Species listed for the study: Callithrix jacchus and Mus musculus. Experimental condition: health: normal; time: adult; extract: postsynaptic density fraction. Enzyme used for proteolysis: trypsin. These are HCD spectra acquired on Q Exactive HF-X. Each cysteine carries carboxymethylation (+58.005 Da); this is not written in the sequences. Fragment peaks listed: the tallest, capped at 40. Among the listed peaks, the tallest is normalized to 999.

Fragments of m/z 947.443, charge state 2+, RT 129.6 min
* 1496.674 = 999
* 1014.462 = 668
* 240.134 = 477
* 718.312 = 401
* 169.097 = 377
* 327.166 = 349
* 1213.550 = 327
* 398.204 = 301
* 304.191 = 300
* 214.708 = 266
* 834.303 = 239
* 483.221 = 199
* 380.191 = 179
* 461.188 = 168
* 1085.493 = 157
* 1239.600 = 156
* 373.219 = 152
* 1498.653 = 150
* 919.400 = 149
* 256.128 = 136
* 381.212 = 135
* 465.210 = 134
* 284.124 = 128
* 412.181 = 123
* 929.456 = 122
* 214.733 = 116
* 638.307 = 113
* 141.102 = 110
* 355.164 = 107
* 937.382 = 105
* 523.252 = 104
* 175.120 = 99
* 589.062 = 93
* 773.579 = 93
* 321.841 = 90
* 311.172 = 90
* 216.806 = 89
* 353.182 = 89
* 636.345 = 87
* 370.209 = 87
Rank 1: ASPAAPADGAAPAQPSCPTR
Est. probability: 90%
Mods: only the fixed ones
Explained intensity: 66%
Bonds covered: 9 of 19
Protein match: Calmodulin regulated spectrin associated protein family member 3 (CAMSAP3, F7DSX1)
Location: 192-211
Precursor neutral mass: 1892.871 Da
Stretches of unproven order: A1-P3, P6-D8, G9-A10, P12-Q14, P15-C17, P18-T19
Marked peaks:
ion	m/z
internal PA-CO	141.10
internal PA	169.10
y1	175.12
internal PAA	240.13
b3	256.13
internal PAD	284.12
internal AAPA	311.17
b4	327.17
a5	370.21
y3	373.22
b5-H2O	380.19
b5	398.20
internal PADGA	412.18
internal PADGAA	483.22
internal PAAPAD	523.25
y6	718.31
y9	1014.46
y10	1085.49
y12	1213.55
y15	1496.67